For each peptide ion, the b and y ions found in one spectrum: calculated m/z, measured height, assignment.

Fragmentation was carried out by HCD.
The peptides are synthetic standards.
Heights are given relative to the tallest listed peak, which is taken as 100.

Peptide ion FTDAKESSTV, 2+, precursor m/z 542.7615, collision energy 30
[118.086,30.0] [y1]
[219.134,29.0] [y2]
[249.123,46.0] [b2]
[364.150,10.0] [b3]
[435.187,5.0] [b4]
[650.336,14.0] [y6]
[692.325,8.0] [b6]
[721.373,23.0] [y7]
[779.357,8.0] [b7]
[836.400,100.0] [y8]
[866.389,14.0] [b8]
[937.447,35.0] [y9]
[967.437,12.0] [b9]

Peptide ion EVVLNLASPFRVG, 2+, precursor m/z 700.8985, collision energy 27
[175.108,2.0] [y2]
[229.118,53.0] [b2]
[328.187,49.0] [b3]
[331.209,6.0] [y3]
[441.271,12.0] [b4]
[478.277,3.0] [y4]
[480.767,1.0] [y9++]
[537.309,10.0] [y10++]
[555.314,14.0] [b5]
[575.330,58.0] [y5]
[586.843,4.0] [y11++]
[613.848,6.0] [b11++]
[662.362,76.0] [y6]
[668.398,15.0] [b6]
[733.399,100.0] [y7]
[739.435,7.0] [b7]
[826.467,3.0] [b8]
[846.483,36.0] [y8]
[960.526,67.0] [y9]
[1073.610,42.0] [y10]
[1172.679,18.0] [y11]
[1226.689,1.0] [b11]

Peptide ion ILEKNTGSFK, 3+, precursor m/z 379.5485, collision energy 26
[147.113,20.0] [y1]
[227.175,10.0] [b2]
[294.181,11.0] [y2]
[381.213,9.0] [y3]
[391.214,35.0] [y7++]
[438.235,32.0] [y4]
[455.735,33.0] [y8++]
[512.277,100.0] [y9++]
[539.282,23.0] [y5]
[653.325,57.0] [y6]
[781.420,40.0] [y7]
[910.463,12.0] [y8]

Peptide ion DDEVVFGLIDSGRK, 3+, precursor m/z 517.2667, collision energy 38
[147.113,86.0] [y1]
[231.061,97.0] [b2]
[338.193,14.0] [y6++]
[360.104,52.0] [b3]
[360.235,7.0] [y3]
[423.246,28.0] [y8++]
[447.267,67.0] [y4]
[496.780,42.0] [y9++]
[546.314,15.0] [y10++]
[562.294,100.0] [y5]
[660.370,8.0] [y12++]
[675.378,66.0] [y6]
[717.883,7.0] [y13++]
[788.462,26.0] [y7]
[845.484,84.0] [y8]
[992.552,53.0] [y9]
[1091.621,7.0] [y10]

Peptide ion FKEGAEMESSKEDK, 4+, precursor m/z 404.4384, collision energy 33
[147.113,51.0] [y1]
[231.621,3.0] [b4++]
[260.142,5.0] [y4++]
[262.140,58.0] [y2]
[267.140,7.0] [b5++]
[276.171,16.0] [b2]
[303.658,9.0] [y5++]
[318.480,2.0] [y8+++]
[331.661,2.0] [b6++]
[347.174,46.0] [y6++]
[385.173,2.0] [y10+++]
[391.182,33.0] [y3]
[397.181,3.0] [b7++]
[405.213,14.0] [b3]
[411.696,21.0] [y7++]
[462.235,10.0] [b4]
[477.216,32.0] [y8++]
[489.893,10.0] [y13+++]
[519.277,25.0] [y4]
[541.737,5.0] [y9++]
[577.256,3.0] [y10++]
[605.766,7.0] [y11++]
[606.309,38.0] [y5]
[662.314,13.0] [b6]
[670.288,4.0] [y12++]
[677.303,4.0] [b12++]
[693.341,100.0] [y6]
[793.355,2.0] [b7]
[822.384,57.0] [y7]
[953.424,8.0] [y8]
[1082.467,3.0] [y9]

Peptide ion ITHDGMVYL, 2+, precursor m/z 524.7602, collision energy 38
[132.102,75.0] [y1]
[215.139,2.0] [b2]
[295.165,56.0] [y2]
[352.198,18.0] [b3]
[467.225,21.0] [b4]
[468.218,2.0] [y8++]
[524.246,46.0] [b5]
[655.287,100.0] [b6]
[697.323,2.0] [y6]
[754.355,43.0] [b7]
[917.419,4.0] [b8]

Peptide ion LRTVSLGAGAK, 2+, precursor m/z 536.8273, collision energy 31
[147.113,100.0] [y1]
[218.150,21.0] [y2]
[270.192,8.0] [b2]
[275.171,27.0] [y3]
[346.208,9.0] [y4]
[364.227,4.0] [b7++]
[399.745,10.0] [b8++]
[403.230,18.0] [y5]
[428.256,10.0] [b9++]
[470.309,6.0] [b4]
[557.341,6.0] [b5]
[603.346,11.0] [y7]
[670.425,11.0] [b6]
[702.414,6.0] [y8]
[727.446,17.0] [b7]
[798.483,27.0] [b8]
[803.462,21.0] [y9]
[855.505,47.0] [b9]
[926.542,71.0] [b10]

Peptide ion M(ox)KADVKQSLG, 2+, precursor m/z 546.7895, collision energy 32
[189.123,24.7] [y2]
[276.138,57.7] [b2]
[347.175,41.2] [b3]
[404.214,14.4] [y4]
[409.215,11.3] [b7++]
[452.731,24.7] [b8++]
[462.202,36.1] [b4]
[509.273,30.9] [b9++]
[532.309,41.2] [y5]
[561.270,59.8] [b5]
[631.377,21.7] [y6]
[689.365,27.8] [b6]
[746.404,41.2] [y7]
[817.441,100.0] [y8]

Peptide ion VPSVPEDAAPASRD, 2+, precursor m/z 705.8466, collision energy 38
[197.128,17.0] [b2]
[284.160,48.0] [b3]
[377.178,2.0] [y3]
[383.229,7.0] [b4]
[448.215,1.0] [y4]
[514.736,12.0] [y10++]
[545.268,21.0] [y5]
[564.270,2.0] [y11++]
[616.305,9.0] [y6]
[656.312,1.0] [y13++]
[687.342,34.0] [y7]
[802.369,16.0] [y8]
[931.412,8.0] [y9]
[1028.464,100.0] [y10]
[1127.533,3.0] [y11]
[1214.565,11.0] [y12]
[1311.618,2.0] [y13]